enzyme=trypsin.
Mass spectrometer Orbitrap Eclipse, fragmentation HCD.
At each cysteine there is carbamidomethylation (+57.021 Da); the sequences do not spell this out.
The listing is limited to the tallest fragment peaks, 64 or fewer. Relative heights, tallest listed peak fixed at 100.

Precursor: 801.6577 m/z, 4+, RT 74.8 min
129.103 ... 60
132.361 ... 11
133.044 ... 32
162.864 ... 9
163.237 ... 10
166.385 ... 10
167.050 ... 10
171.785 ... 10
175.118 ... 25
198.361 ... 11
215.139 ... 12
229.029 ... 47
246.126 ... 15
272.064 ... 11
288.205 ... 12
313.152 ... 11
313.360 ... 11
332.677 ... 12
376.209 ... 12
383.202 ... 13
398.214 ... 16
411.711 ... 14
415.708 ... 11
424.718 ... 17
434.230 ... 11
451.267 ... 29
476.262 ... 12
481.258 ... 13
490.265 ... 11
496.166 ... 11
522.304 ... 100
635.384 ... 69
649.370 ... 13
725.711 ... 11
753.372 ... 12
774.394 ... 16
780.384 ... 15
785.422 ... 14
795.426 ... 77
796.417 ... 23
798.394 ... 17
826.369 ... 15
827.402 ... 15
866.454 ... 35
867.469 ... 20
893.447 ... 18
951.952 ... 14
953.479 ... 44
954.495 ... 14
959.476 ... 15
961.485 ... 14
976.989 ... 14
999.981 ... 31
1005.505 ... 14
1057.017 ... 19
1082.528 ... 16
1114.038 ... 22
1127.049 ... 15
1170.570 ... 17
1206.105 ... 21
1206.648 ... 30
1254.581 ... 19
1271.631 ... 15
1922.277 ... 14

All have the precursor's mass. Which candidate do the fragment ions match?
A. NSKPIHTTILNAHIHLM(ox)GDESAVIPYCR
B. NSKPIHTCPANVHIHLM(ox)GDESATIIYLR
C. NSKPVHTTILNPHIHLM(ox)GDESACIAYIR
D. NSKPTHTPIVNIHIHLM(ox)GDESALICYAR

Option C: NSKPVHTTILNPHIHLM(ox)GDESACIAYIR. A count of matched b and y ions gives 1 for A, 3 for B, 16 for C and 8 for D.

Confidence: confident
Peak identities: 133.044 (immonium C(cam)); 175.118 (y1); 215.139 (internal TI); 288.205 (y2); 313.152 (b3-NH3); 398.214 (y6^2); 424.718 (b8-NH3^2); 451.267 (y3); 481.258 (b9-NH3^2); 522.304 (y4); 635.384 (y5); 649.370 (internal PVHTTI); 780.384 (y20^3); 795.426 (y6); 826.369 (y14^2); 866.454 (y7); 893.447 (y23^3); 953.479 (y8); 999.981 (y17^2); 1057.017 (y18^2); 1082.528 (y9); 1254.581 (y11)